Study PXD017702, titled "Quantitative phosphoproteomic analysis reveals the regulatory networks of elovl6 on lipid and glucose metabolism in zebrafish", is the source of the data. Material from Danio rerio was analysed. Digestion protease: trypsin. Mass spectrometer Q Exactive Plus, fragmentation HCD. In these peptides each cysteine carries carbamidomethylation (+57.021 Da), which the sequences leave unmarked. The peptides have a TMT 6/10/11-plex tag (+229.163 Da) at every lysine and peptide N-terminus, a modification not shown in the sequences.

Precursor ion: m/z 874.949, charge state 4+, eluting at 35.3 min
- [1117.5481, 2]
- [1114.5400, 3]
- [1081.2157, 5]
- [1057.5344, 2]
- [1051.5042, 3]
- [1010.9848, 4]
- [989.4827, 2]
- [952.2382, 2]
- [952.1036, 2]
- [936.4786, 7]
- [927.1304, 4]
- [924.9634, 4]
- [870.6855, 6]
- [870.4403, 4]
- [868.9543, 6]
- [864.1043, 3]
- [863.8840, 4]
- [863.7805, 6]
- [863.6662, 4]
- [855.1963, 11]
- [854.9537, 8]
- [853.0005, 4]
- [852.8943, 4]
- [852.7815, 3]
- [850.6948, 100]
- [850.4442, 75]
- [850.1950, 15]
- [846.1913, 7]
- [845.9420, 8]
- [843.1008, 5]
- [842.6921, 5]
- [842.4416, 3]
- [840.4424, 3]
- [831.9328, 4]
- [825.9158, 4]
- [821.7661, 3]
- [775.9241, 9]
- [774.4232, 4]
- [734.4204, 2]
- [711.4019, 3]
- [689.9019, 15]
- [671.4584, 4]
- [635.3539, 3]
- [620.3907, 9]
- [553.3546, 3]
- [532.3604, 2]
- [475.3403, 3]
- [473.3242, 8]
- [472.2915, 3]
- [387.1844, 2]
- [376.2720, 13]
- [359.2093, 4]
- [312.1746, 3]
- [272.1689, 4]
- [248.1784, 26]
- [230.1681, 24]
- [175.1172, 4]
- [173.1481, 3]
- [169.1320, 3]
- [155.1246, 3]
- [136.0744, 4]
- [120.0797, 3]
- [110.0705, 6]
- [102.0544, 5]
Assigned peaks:
376.27,y1 +K
620.39,y3 +PF
553.35,y5++ +QK
689.90,y8++ +GSE
775.92,y10++ +GD
868.95,y12++ +AD
359.21,b1 +E
472.29,b2 +L
635.35,b3 +Y
734.42,b4 +V
936.48,b6 +SD
711.40,b8++ +KQ
989.48,y15-H3PO4++
774.42,b10-H3PO4++
831.93,b11-H3PO4++
924.96,b13-H3PO4++
1010.98,b15-H3PO4++
850.44,precursor-H3PO4++++
870.44,precursor-H2O++++
870.69,precursor-NH3++++
102.05,immonium E
120.08,immonium F
136.07,immonium Y
230.17,whole tag
850.69,precursor-H3PO4++++ M+1
Best candidate: ELYVSDKQGS(+79.97)DADGDGSEQKPFK - near certain
Modified residues: phosphorylation on S10 | Calculated monoisotopic mass: 3495.7582 Da | Intensity explained: 62% | Backbone bonds with an ion: 12 of 22 | Protein: Asparagine--tRNA ligase, cytoplasmic (nars1, A0A8N7TDX3) | Residues: 60-82 | Measured neutral mass: 3495.767 Da | Order not shown by the fragments: S5-D6, K7-Q8, G9-D11, A12-D13, G14-D15, G16-E18, Q19-K20, P21-F22